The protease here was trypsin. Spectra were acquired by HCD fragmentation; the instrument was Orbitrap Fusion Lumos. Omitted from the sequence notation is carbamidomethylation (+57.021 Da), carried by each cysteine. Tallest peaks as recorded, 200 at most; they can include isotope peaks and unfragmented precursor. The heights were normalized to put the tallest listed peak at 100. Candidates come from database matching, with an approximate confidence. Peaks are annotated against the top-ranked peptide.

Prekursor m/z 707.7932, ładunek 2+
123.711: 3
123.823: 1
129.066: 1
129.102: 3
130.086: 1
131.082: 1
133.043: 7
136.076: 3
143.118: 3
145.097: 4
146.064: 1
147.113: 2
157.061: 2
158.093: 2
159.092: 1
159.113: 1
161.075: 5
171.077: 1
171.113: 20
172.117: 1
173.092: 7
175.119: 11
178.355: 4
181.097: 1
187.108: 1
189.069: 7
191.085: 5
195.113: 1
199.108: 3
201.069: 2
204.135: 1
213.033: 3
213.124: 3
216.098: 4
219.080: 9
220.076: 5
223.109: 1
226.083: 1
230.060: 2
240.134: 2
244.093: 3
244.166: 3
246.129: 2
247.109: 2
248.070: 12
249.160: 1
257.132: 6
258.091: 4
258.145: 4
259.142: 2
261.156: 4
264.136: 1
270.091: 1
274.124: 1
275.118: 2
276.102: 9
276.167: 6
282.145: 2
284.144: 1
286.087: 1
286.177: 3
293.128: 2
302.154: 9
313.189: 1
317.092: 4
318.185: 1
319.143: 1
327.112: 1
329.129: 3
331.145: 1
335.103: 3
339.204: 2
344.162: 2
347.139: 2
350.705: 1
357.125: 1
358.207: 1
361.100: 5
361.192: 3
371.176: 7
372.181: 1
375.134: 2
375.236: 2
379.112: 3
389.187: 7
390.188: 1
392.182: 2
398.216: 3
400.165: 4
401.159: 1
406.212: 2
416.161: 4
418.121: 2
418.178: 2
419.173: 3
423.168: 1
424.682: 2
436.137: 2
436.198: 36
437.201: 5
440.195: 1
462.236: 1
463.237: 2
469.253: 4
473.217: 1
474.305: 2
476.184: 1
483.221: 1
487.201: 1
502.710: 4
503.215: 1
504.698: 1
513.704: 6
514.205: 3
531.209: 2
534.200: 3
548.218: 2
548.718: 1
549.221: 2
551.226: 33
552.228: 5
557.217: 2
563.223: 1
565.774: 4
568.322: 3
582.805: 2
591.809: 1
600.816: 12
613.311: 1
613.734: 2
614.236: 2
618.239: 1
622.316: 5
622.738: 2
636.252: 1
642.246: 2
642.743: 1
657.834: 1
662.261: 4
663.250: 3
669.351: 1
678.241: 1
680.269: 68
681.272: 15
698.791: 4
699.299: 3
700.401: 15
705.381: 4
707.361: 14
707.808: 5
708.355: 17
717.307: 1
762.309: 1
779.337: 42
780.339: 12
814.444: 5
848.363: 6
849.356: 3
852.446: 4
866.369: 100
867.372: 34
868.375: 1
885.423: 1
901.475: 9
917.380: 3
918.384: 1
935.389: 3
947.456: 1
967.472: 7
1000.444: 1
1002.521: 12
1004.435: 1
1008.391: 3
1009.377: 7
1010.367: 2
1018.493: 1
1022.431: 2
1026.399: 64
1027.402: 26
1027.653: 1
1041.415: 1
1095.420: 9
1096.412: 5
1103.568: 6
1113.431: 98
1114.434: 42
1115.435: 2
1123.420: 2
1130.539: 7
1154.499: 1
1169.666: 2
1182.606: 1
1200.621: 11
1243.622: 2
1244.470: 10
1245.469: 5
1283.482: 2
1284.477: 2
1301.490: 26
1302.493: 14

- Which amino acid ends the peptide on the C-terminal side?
  Arginine, symbol R.

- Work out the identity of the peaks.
  175.12,y1
276.17,y2
436.20,y3
551.23,y4
680.27,y5
779.34,y6
866.37,y7
1026.40,y8
513.70,y8²⁺
1113.43,y9
557.22,y9²⁺
1244.47,y10
622.74,y10²⁺
1301.49,y11
171.11,b2
302.15,b3
389.19,b4
636.25,b6
158.09,y1-NH3
259.14,y2-NH3
419.17,y3-NH3
534.20,y4-NH3
662.26,y5-H2O
762.31,y6-NH3
848.36,y7-H2O
424.68,y7-H2O²⁺
1008.39,y8-H2O
1009.38,y8-NH3
504.70,y8-H2O²⁺
1095.42,y9-H2O
548.22,y9-H2O²⁺
613.73,y10-H2O²⁺
1283.48,y11-H2O
642.25,y11-H2O²⁺
284.14,b3-H2O
371.18,b4-H2O
531.21,b5-H2O
618.24,b6-H2O
717.31,b7-H2O
143.12,a2
361.19,a4
698.79,precursor-H2O²⁺
159.11,SV-CO internal
161.08,GM-CO internal
187.11,SV internal
189.07,GM internal
191.09,MS-CO internal
201.07,MS-H2O internal
219.08,MS internal
220.08,SC-CO internal
230.06,SC-H2O internal
248.07,SC internal
258.09,GMS-H2O internal
276.10,GMS internal
317.09,SCS-H2O internal
329.13,CSV-H2O internal
335.10,SCS internal
347.14,CSV internal
361.10,MSC-H2O internal
379.11,MSC internal
476.18,CSVE internal
133.04,immonium C(cam)
172.12,b2+i
372.18,b4-H2O+i
390.19,b4+i
437.20,y3+i
514.21,y8²⁺+i
548.72,y9-H2O²⁺+i
549.22,y9-H2O²⁺+2i
552.23,y4+i
614.24,y10-H2O²⁺+i
642.74,y11-H2O²⁺+i
681.27,y5+i
780.34,y6+i
867.37,y7+i
868.38,y7+2i
1027.40,y8+i
1114.43,y9+i
1115.44,y9+2i
1245.47,y10+i
1284.48,y11-H2O+i
1302.49,y11+i

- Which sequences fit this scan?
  {"LGMSCSVEDCTR": 0.99}

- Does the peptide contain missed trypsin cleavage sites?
  No site was missed.

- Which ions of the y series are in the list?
  y1, y2, y3, y4, y5, y6, y7, y8, y9, y10 and y11.

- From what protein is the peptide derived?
  Probable calcium-binding protein CML27 (CML27, Q9LE22), residues 120 to 131.

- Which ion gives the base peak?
  Ion y7 is the peak at m/z 866.369: the last 7 residues (SVEDCTR), charge 1+.